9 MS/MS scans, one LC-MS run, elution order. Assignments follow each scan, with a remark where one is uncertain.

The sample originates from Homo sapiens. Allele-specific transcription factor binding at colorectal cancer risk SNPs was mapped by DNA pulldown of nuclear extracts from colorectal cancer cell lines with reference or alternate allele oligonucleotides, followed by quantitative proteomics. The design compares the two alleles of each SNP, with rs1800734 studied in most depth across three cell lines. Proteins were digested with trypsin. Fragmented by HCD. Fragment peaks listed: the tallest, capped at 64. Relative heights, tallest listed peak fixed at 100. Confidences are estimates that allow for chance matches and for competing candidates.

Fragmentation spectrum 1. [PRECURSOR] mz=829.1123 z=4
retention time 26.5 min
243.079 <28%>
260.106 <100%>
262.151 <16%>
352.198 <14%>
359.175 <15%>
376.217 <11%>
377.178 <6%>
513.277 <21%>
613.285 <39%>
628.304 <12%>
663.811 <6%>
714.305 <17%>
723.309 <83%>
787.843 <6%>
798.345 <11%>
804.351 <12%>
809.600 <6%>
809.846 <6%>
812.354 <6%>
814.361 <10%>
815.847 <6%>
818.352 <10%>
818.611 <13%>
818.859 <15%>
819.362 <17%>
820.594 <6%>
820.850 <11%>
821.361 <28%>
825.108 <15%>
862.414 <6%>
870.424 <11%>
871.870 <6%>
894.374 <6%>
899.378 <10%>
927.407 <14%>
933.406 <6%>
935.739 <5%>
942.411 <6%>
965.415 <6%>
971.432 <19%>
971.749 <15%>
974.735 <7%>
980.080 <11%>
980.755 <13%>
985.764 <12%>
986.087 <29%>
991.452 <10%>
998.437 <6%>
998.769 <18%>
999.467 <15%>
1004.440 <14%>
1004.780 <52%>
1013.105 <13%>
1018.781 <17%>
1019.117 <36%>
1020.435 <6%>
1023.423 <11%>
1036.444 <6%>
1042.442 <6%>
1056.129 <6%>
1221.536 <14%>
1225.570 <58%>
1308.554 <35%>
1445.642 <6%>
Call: MQVDQEEGHQK[Carbamyl]C[Carbamidomethyl]HAEHTPEEEIDHTGAK (confidence 0.65); or [Carbamyl]-MQVDQEEGHQKC[Carbamidomethyl]HAEHTPEEEIDHTGAK (confidence 0.25)
The site of the modification is ambiguous.
Peak labels for the leading candidate:
243.079 <28%> b2-NH3
260.106 <100%> b2
262.151 <16%> ?
352.198 <14%> ?
359.175 <15%> b3
376.217 <11%> y4
377.178 <6%> ?
513.277 <21%> y5
613.285 <39%> y11^2
628.304 <12%> y6
663.811 <6%> y12^2
714.305 <17%> ?
723.309 <83%> ?
787.843 <6%> y14-H2O^2
798.345 <11%> ?
804.351 <12%> ?
809.600 <6%> ?
809.846 <6%> ?
812.354 <6%> ?
814.361 <10%> ?
815.847 <6%> ?
818.352 <10%> ?
818.611 <13%> ?
818.859 <15%> ?
819.362 <17%> ?
820.594 <6%> ?
820.850 <11%> ?
821.361 <28%> ?
825.108 <15%> ?
862.414 <6%> ?
870.424 <11%> y8
871.870 <6%> ?
894.374 <6%> ?
899.378 <10%> ?
927.407 <14%> ?
933.406 <6%> ?
935.739 <5%> ?
942.411 <6%> ?
965.415 <6%> ?
971.432 <19%> ?
971.749 <15%> ?
974.735 <7%> ?
980.080 <11%> b24^3
980.755 <13%> ?
985.764 <12%> y25^3
986.087 <29%> ?
991.452 <10%> ?
998.437 <6%> ?
998.769 <18%> ?
999.467 <15%> y9
1004.440 <14%> ?
1004.780 <52%> ?
1013.105 <13%> ?
1018.781 <17%> y26^3
1019.117 <36%> y26^3 isotope
1020.435 <6%> ?
1023.423 <11%> ?
1036.444 <6%> ?
1042.442 <6%> ?
1056.129 <6%> ?
1221.536 <14%> ?
1225.570 <58%> y11
1308.554 <35%> ?
1445.642 <6%> y13-H2O

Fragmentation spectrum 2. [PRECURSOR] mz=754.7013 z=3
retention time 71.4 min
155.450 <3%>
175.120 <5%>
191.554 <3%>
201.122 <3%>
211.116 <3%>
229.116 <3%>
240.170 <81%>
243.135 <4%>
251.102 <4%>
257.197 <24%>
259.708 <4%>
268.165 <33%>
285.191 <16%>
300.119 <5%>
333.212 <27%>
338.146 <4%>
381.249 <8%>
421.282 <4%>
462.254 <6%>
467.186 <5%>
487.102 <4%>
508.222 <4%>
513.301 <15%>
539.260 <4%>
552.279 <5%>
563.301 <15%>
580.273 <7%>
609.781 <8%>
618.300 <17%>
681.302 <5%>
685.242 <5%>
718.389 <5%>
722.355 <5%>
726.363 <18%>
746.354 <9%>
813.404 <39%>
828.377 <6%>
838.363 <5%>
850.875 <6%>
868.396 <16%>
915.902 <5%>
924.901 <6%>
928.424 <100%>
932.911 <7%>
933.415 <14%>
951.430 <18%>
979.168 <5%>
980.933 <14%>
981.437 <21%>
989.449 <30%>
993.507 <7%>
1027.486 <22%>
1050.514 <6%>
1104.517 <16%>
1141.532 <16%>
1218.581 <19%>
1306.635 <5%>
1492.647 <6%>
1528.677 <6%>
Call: [Carbamyl]-KLLEAHEEQNVDSYTESVK (confidence 0.99)
Order not shown by the fragments: K1-L2, A5-E8, S17-K19
Peak labels:
155.450 <3%> ?
175.120 <5%> ?
191.554 <3%> ?
201.122 <3%> ?
211.116 <3%> ?
229.116 <3%> ?
240.170 <81%> ?
243.135 <4%> internal-LE
251.102 <4%> internal-SY
257.197 <24%> a2
259.708 <4%> ?
268.165 <33%> b2-NH3
285.191 <16%> b2
300.119 <5%> ?
333.212 <27%> y3
338.146 <4%> internal-EAH
381.249 <8%> b3-NH3
421.282 <4%> ?
462.254 <6%> y4
467.186 <5%> internal-EAHE
487.102 <4%> ?
508.222 <4%> ?
513.301 <15%> ?
539.260 <4%> ?
552.279 <5%> b9-H2O^2
563.301 <15%> y5
580.273 <7%> ?
609.781 <8%> ?
618.300 <17%> b10^2
681.302 <5%> ?
685.242 <5%> ?
718.389 <5%> b6-NH3
722.355 <5%> ?
726.363 <18%> y6
746.354 <9%> ?
813.404 <39%> y7
828.377 <6%> ?
838.363 <5%> ?
850.875 <6%> ?
868.396 <16%> y15^2
915.902 <5%> ?
924.901 <6%> ?
928.424 <100%> y8
932.911 <7%> y16^2
933.415 <14%> y16^2 isotope
951.430 <18%> ?
979.168 <5%> ?
980.933 <14%> y17-NH3^2
981.437 <21%> y17-NH3^2 isotope
989.449 <30%> y17^2
993.507 <7%> b8
1027.486 <22%> y9
1050.514 <6%> ?
1104.517 <16%> b9-NH3
1141.532 <16%> y10
1218.581 <19%> b10-NH3
1306.635 <5%> ?
1492.647 <6%> ?
1528.677 <6%> ?

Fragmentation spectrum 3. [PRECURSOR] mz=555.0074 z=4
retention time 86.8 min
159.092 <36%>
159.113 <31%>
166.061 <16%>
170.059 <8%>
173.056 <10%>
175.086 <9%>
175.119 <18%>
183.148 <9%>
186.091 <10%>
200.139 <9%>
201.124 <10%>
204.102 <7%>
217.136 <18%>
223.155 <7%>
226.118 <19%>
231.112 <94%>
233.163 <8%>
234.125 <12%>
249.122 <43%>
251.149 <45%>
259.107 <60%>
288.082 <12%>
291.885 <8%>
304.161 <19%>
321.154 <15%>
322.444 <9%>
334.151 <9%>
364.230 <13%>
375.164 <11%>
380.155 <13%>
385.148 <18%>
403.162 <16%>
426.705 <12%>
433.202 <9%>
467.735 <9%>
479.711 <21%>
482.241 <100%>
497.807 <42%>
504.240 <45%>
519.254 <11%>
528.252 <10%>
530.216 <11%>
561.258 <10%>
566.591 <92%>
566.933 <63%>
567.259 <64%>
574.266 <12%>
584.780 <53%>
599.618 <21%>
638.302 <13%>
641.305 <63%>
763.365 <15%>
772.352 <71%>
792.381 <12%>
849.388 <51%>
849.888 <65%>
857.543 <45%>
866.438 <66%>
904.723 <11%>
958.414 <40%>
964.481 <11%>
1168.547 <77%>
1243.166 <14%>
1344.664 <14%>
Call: EFGSVN[Deamidated]GDNKPIWMHAEER (confidence 0.98)
Order not shown by the fragments: E1-S4, D8-K10, P11-I12, W13-M14
Peak labels:
159.092 <36%> imm. W
159.113 <31%> ?
166.061 <16%> ?
170.059 <8%> ?
173.056 <10%> internal-N[Deamidated]G
175.086 <9%> ?
175.119 <18%> y1
183.148 <9%> ?
186.091 <10%> ?
200.139 <9%> ?
201.124 <10%> ?
204.102 <7%> ?
217.136 <18%> ?
223.155 <7%> ?
226.118 <19%> ?
231.112 <94%> ?
233.163 <8%> ?
234.125 <12%> ?
249.122 <43%> a2
251.149 <45%> ?
259.107 <60%> b2-H2O
288.082 <12%> internal-N[Deamidated]GD
291.885 <8%> ?
304.161 <19%> y2
321.154 <15%> y5^2
322.444 <9%> ?
334.151 <9%> ?
364.230 <13%> ?
375.164 <11%> ?
380.155 <13%> ?
385.148 <18%> ?
403.162 <16%> b4-H2O
426.705 <12%> ?
433.202 <9%> y3
467.735 <9%> ?
479.711 <21%> y7^2
482.241 <100%> ?
497.807 <42%> ?
504.240 <45%> y4
519.254 <11%> ?
528.252 <10%> y13^3
530.216 <11%> ?
561.258 <10%> ?
566.591 <92%> y14^3
566.933 <63%> ?
567.259 <64%> ?
574.266 <12%> ?
584.780 <53%> y9^2
599.618 <21%> y15^3
638.302 <13%> ?
641.305 <63%> y5
763.365 <15%> y12^2
772.352 <71%> ?
792.381 <12%> ?
849.388 <51%> y14^2
849.888 <65%> y14^2 isotope
857.543 <45%> ?
866.438 <66%> ?
904.723 <11%> ?
958.414 <40%> y7
964.481 <11%> ?
1168.547 <77%> y9
1243.166 <14%> ?
1344.664 <14%> ?

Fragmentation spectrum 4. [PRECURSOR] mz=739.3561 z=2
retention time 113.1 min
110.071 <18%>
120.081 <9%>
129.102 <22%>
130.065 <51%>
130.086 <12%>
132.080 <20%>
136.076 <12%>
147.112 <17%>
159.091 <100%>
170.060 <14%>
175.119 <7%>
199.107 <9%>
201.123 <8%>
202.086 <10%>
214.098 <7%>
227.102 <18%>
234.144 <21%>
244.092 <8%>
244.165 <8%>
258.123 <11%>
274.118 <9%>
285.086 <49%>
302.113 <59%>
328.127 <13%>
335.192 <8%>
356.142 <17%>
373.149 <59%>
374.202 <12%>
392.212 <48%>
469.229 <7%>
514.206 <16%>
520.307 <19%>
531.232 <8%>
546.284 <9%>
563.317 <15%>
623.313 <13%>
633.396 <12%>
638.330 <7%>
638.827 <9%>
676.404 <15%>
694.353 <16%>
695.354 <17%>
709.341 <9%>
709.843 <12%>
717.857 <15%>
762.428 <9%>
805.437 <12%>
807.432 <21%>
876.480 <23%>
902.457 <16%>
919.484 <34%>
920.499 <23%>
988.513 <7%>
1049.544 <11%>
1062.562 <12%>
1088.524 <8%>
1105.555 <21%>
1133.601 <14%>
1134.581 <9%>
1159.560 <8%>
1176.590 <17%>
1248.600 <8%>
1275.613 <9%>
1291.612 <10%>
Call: WDAWNELK[Carbamyl]GTSK (confidence 0.99)
Order not shown by the fragments: none
Peak labels:
110.071 <18%> ?
120.081 <9%> ?
129.102 <22%> y1-H2O
130.065 <51%> ?
130.086 <12%> y1-NH3
132.080 <20%> ?
136.076 <12%> ?
147.112 <17%> y1
159.091 <100%> imm. W
170.060 <14%> ?
175.119 <7%> ?
199.107 <9%> ?
201.123 <8%> ?
202.086 <10%> ?
214.098 <7%> ?
227.102 <18%> ?
234.144 <21%> y2
244.092 <8%> internal-NE
244.165 <8%> ?
258.123 <11%> internal-AW
274.118 <9%> a2
285.086 <49%> ?
302.113 <59%> b2
328.127 <13%> ?
335.192 <8%> y3
356.142 <17%> ?
373.149 <59%> b3
374.202 <12%> y4-H2O
392.212 <48%> y4
469.229 <7%> ?
514.206 <16%> ?
520.307 <19%> ?
531.232 <8%> ?
546.284 <9%> y5-NH3
563.317 <15%> y5
623.313 <13%> ?
633.396 <12%> ?
638.330 <7%> ?
638.827 <9%> ?
676.404 <15%> y6
694.353 <16%> ?
695.354 <17%> ?
709.341 <9%> ?
709.843 <12%> ?
717.857 <15%> ?
762.428 <9%> ?
805.437 <12%> y7
807.432 <21%> ?
876.480 <23%> ?
902.457 <16%> y8-NH3
919.484 <34%> y8
920.499 <23%> ?
988.513 <7%> ?
1049.544 <11%> ?
1062.562 <12%> ?
1088.524 <8%> y9-NH3
1105.555 <21%> y9
1133.601 <14%> ?
1134.581 <9%> ?
1159.560 <8%> y10-NH3
1176.590 <17%> y10
1248.600 <8%> ?
1275.613 <9%> ?
1291.612 <10%> y11

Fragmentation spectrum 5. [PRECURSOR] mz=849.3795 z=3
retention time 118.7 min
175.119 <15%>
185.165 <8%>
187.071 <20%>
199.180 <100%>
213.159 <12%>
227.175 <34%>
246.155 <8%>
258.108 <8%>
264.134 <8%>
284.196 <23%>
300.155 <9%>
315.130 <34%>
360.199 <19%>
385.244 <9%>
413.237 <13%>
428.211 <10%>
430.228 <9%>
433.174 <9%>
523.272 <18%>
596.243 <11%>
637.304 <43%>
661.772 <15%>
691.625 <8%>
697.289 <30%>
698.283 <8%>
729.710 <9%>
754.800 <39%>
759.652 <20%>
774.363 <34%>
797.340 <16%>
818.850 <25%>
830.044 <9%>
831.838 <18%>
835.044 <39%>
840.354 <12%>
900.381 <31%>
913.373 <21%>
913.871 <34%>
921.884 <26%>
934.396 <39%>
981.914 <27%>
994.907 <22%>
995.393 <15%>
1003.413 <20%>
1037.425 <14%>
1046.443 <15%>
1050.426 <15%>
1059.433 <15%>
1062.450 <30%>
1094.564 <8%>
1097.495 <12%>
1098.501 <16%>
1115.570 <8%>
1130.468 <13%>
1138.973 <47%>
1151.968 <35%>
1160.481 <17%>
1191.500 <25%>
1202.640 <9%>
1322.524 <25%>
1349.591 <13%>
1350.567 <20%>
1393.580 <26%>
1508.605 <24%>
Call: [Carbamyl]-LLGEQYYKDAMEQC[Carbamidomethyl]HNYNAR (confidence 0.65); or LLGEQYYK[Carbamyl]DAMEQC[Carbamidomethyl]HNYNAR (confidence 0.30)
The site of the modification is ambiguous.
Peak labels for the leading candidate:
175.119 <15%> y1
185.165 <8%> ?
187.071 <20%> internal-GE
199.180 <100%> ?
213.159 <12%> ?
227.175 <34%> ?
246.155 <8%> y2
258.108 <8%> internal-EQ
264.134 <8%> ?
284.196 <23%> ?
300.155 <9%> internal-LGE
315.130 <34%> internal-GEQ
360.199 <19%> y3
385.244 <9%> ?
413.237 <13%> ?
428.211 <10%> internal-LGEQ
430.228 <9%> ?
433.174 <9%> ?
523.272 <18%> ?
596.243 <11%> ?
637.304 <43%> y5
661.772 <15%> y10^2
691.625 <8%> ?
697.289 <30%> y11^2
698.283 <8%> ?
729.710 <9%> ?
754.800 <39%> y12^2
759.652 <20%> y18^3
774.363 <34%> y6
797.340 <16%> ?
818.850 <25%> y13^2
830.044 <9%> ?
831.838 <18%> ?
835.044 <39%> ?
840.354 <12%> ?
900.381 <31%> y14^2
913.373 <21%> ?
913.871 <34%> ?
921.884 <26%> ?
934.396 <39%> y7
981.914 <27%> y15^2
994.907 <22%> ?
995.393 <15%> ?
1003.413 <20%> ?
1037.425 <14%> y16-NH3^2
1046.443 <15%> ?
1050.426 <15%> ?
1059.433 <15%> ?
1062.450 <30%> y8
1094.564 <8%> ?
1097.495 <12%> ?
1098.501 <16%> ?
1115.570 <8%> ?
1130.468 <13%> y18-NH3^2
1138.973 <47%> y18^2
1151.968 <35%> ?
1160.481 <17%> ?
1191.500 <25%> y9
1202.640 <9%> ?
1322.524 <25%> y10
1349.591 <13%> ?
1350.567 <20%> ?
1393.580 <26%> y11
1508.605 <24%> y12

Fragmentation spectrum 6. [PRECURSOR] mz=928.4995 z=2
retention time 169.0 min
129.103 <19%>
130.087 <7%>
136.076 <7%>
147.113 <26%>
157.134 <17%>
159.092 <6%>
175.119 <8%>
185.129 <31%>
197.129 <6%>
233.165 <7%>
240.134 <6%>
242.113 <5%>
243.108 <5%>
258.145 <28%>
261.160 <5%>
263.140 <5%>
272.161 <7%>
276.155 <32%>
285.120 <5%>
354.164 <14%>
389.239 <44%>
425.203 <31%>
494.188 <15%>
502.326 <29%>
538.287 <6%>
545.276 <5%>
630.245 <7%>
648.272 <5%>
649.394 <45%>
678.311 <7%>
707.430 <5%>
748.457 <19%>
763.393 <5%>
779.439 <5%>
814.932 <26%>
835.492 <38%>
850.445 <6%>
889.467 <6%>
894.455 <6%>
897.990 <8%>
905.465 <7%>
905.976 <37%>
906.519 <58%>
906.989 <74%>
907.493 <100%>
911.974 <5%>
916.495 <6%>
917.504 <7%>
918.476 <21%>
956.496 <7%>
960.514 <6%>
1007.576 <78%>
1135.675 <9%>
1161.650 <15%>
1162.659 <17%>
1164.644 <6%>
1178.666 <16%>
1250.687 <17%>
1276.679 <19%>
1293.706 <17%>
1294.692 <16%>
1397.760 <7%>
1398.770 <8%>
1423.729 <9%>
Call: [Carbamyl]-LASGSFDKTASVFLLEK (confidence 0.90); or LASGSFDK[Carbamyl]TASVFLLEK (confidence 0.05)
The site of the modification is ambiguous.
Order not shown by the fragments: S3-S5
Peak labels for the leading candidate:
129.103 <19%> a1
130.087 <7%> y1-NH3
136.076 <7%> ?
147.113 <26%> y1
157.134 <17%> ?
159.092 <6%> ?
175.119 <8%> ?
185.129 <31%> ?
197.129 <6%> ?
233.165 <7%> internal-FL-CO
240.134 <6%> ?
242.113 <5%> ?
243.108 <5%> ?
258.145 <28%> y2-H2O
261.160 <5%> internal-FL
263.140 <5%> ?
272.161 <7%> ?
276.155 <32%> y2
285.120 <5%> ?
354.164 <14%> ?
389.239 <44%> y3
425.203 <31%> b8^2
494.188 <15%> ?
502.326 <29%> y4
538.287 <6%> ?
545.276 <5%> ?
630.245 <7%> ?
648.272 <5%> ?
649.394 <45%> y5
678.311 <7%> ?
707.430 <5%> ?
748.457 <19%> y6
763.393 <5%> ?
779.439 <5%> ?
814.932 <26%> y15^2
835.492 <38%> y7
850.445 <6%> y16^2
889.467 <6%> ?
894.455 <6%> ?
897.990 <8%> ?
905.465 <7%> ?
905.976 <37%> ?
906.519 <58%> y8
906.989 <74%> ?
907.493 <100%> ?
911.974 <5%> ?
916.495 <6%> ?
917.504 <7%> ?
918.476 <21%> ?
956.496 <7%> ?
960.514 <6%> ?
1007.576 <78%> y9
1135.675 <9%> y10
1161.650 <15%> ?
1162.659 <17%> ?
1164.644 <6%> ?
1178.666 <16%> ?
1250.687 <17%> y11
1276.679 <19%> ?
1293.706 <17%> ?
1294.692 <16%> ?
1397.760 <7%> y12
1398.770 <8%> y12 isotope
1423.729 <9%> ?

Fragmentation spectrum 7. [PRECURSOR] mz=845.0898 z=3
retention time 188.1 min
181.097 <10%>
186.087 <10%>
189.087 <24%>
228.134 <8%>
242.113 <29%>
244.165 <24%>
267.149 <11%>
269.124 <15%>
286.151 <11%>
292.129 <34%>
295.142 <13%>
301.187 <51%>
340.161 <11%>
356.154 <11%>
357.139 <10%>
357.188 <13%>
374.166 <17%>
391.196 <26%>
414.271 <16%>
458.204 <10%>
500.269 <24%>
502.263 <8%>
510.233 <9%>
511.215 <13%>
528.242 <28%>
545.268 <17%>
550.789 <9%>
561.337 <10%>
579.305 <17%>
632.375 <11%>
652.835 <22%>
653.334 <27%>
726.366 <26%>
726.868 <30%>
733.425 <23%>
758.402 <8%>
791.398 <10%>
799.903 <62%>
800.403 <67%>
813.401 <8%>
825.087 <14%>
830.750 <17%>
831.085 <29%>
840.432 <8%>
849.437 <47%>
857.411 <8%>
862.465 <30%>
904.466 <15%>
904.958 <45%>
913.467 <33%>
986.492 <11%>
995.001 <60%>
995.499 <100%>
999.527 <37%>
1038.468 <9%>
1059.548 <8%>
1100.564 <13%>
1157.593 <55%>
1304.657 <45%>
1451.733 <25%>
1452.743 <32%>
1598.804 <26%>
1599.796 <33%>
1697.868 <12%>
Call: STANK[Carbamyl]YQVFFFGTHETAFLGPK (confidence 0.99)
Order not shown by the fragments: S1-T2, A3-N4, P21-K22
Peak labels:
181.097 <10%> ?
186.087 <10%> internal-AN
189.087 <24%> b2
228.134 <8%> internal-QV
242.113 <29%> b3-H2O
244.165 <24%> y2
267.149 <11%> internal-FF-CO
269.124 <15%> ?
286.151 <11%> internal-NK[Carbamyl]
292.129 <34%> internal-YQ
295.142 <13%> internal-FF
301.187 <51%> y3
340.161 <11%> ?
356.154 <11%> b4-H2O
357.139 <10%> b4-NH3
357.188 <13%> internal-ANK[Carbamyl]
374.166 <17%> b4
391.196 <26%> internal-YQV
414.271 <16%> y4
458.204 <10%> ?
500.269 <24%> y9^2
502.263 <8%> ?
510.233 <9%> ?
511.215 <13%> ?
528.242 <28%> b5-NH3
545.268 <17%> b5
550.789 <9%> y10^2
561.337 <10%> y5
579.305 <17%> y11^2
632.375 <11%> y6
652.835 <22%> y12^2
653.334 <27%> y12^2 isotope
726.366 <26%> y13^2
726.868 <30%> y13^2 isotope
733.425 <23%> y7
758.402 <8%> ?
791.398 <10%> y14-NH3^2
799.903 <62%> y14^2
800.403 <67%> y14^2 isotope
813.401 <8%> ?
825.087 <14%> ?
830.750 <17%> ?
831.085 <29%> ?
840.432 <8%> y15-H2O^2
849.437 <47%> y15^2
857.411 <8%> ?
862.465 <30%> y8
904.466 <15%> y16-H2O^2
904.958 <45%> y16-NH3^2
913.467 <33%> y16^2
986.492 <11%> y17-NH3^2
995.001 <60%> y17^2
995.499 <100%> y17^2 isotope
999.527 <37%> y9
1038.468 <9%> ?
1059.548 <8%> ?
1100.564 <13%> y10
1157.593 <55%> y11
1304.657 <45%> y12
1451.733 <25%> y13
1452.743 <32%> y13 isotope
1598.804 <26%> y14
1599.796 <33%> y14 isotope
1697.868 <12%> y15

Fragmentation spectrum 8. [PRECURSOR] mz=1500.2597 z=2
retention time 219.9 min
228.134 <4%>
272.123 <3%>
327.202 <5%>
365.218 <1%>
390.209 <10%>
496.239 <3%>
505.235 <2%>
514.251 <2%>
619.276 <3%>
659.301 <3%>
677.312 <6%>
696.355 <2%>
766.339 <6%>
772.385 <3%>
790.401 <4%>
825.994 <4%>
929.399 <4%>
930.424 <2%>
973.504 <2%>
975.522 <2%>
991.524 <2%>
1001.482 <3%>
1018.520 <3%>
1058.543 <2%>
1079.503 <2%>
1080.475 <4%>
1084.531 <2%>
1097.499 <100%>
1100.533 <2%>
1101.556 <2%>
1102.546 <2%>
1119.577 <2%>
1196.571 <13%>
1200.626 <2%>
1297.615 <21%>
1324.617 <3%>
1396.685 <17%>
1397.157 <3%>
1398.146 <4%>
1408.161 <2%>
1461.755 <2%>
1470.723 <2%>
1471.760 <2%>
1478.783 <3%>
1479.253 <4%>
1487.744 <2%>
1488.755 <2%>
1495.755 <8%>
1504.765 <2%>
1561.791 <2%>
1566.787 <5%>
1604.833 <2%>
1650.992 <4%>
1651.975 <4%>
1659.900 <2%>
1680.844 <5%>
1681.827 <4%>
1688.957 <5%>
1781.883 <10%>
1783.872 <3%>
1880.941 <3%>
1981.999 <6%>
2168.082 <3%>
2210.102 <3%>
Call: EIAEAYLGK[Carbamyl]TVTNAVVTVPAYFNDSQR (confidence 0.99)
Order not shown by the fragments: E1-A5, G8-K9, P19-A20, S25-R27
Peak labels:
228.134 <4%> ?
272.123 <3%> internal-AEA
327.202 <5%> ?
365.218 <1%> ?
390.209 <10%> y3
496.239 <3%> b5-H2O
505.235 <2%> y4
514.251 <2%> b5
619.276 <3%> y5
659.301 <3%> b6-H2O
677.312 <6%> b6
696.355 <2%> ?
766.339 <6%> y6
772.385 <3%> b7-H2O
790.401 <4%> b7
825.994 <4%> ?
929.399 <4%> y7
930.424 <2%> ?
973.504 <2%> ?
975.522 <2%> ?
991.524 <2%> b19-H2O^2
1001.482 <3%> b9-NH3
1018.520 <3%> b9
1058.543 <2%> ?
1079.503 <2%> y9-H2O
1080.475 <4%> y9-NH3
1084.531 <2%> ?
1097.499 <100%> y9
1100.533 <2%> ?
1101.556 <2%> b10-H2O
1102.546 <2%> b10-NH3
1119.577 <2%> b10
1196.571 <13%> y10
1200.626 <2%> b11-H2O
1297.615 <21%> y11
1324.617 <3%> ?
1396.685 <17%> y12
1397.157 <3%> ?
1398.146 <4%> ?
1408.161 <2%> ?
1461.755 <2%> ?
1470.723 <2%> ?
1471.760 <2%> ?
1478.783 <3%> ?
1479.253 <4%> ?
1487.744 <2%> b14-NH3
1488.755 <2%> b14-NH3 isotope
1495.755 <8%> y13
1504.765 <2%> b14
1561.791 <2%> ?
1566.787 <5%> y14
1604.833 <2%> ?
1650.992 <4%> ?
1651.975 <4%> ?
1659.900 <2%> ?
1680.844 <5%> y15
1681.827 <4%> ?
1688.957 <5%> ?
1781.883 <10%> y16
1783.872 <3%> ?
1880.941 <3%> y17
1981.999 <6%> y18
2168.082 <3%> ?
2210.102 <3%> y20

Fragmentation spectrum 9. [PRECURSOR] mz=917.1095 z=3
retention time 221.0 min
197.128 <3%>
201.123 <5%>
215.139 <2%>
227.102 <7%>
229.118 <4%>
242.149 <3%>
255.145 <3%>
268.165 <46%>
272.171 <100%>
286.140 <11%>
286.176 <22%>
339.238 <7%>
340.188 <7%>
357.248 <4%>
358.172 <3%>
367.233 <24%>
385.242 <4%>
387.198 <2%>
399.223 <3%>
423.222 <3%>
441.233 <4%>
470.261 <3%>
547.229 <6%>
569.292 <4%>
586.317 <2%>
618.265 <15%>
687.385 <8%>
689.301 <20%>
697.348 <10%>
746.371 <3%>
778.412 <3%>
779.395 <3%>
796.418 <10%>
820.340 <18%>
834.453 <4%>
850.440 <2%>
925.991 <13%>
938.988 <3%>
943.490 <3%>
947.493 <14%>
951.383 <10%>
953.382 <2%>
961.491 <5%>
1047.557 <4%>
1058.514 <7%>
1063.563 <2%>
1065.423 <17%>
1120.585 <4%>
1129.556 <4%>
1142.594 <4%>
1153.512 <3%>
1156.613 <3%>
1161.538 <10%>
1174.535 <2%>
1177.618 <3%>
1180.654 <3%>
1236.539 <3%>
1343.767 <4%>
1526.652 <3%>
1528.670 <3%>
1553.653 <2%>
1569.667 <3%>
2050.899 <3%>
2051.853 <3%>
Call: ALTVPELTQQVFDAK[Carbamyl]NMMAAC[Carbamidomethyl]DPR (confidence 0.99)
Order not shown by the fragments: A1-T3, P5-V11, F12-A14, P23-R24
Peak labels:
197.128 <3%> internal-VP
201.123 <5%> internal-TV
215.139 <2%> internal-LT
227.102 <7%> internal-PE
229.118 <4%> ?
242.149 <3%> ?
255.145 <3%> y2-NH3
268.165 <46%> b3-H2O
272.171 <100%> y2
286.140 <11%> ?
286.176 <22%> b3
339.238 <7%> ?
340.188 <7%> internal-PEL
357.248 <4%> a4
358.172 <3%> internal-TQQ
367.233 <24%> b4-H2O
385.242 <4%> b4
387.198 <2%> y3
399.223 <3%> ?
423.222 <3%> ?
441.233 <4%> internal-PELT
470.261 <3%> ?
547.229 <6%> y4
569.292 <4%> internal-PELTQ
586.317 <2%> ?
618.265 <15%> y5
687.385 <8%> ?
689.301 <20%> y6
697.348 <10%> internal-PELTQQ
746.371 <3%> ?
778.412 <3%> ?
779.395 <3%> ?
796.418 <10%> ?
820.340 <18%> y7
834.453 <4%> ?
850.440 <2%> ?
925.991 <13%> ?
938.988 <3%> ?
943.490 <3%> ?
947.493 <14%> ?
951.383 <10%> y8
953.382 <2%> ?
961.491 <5%> ?
1047.557 <4%> ?
1058.514 <7%> ?
1063.563 <2%> ?
1065.423 <17%> y9
1120.585 <4%> ?
1129.556 <4%> ?
1142.594 <4%> ?
1153.512 <3%> ?
1156.613 <3%> ?
1161.538 <10%> ?
1174.535 <2%> y20-NH3^2
1177.618 <3%> ?
1180.654 <3%> b11
1236.539 <3%> y10
1343.767 <4%> ?
1526.652 <3%> ?
1528.670 <3%> ?
1553.653 <2%> ?
1569.667 <3%> y13
2050.899 <3%> ?
2051.853 <3%> ?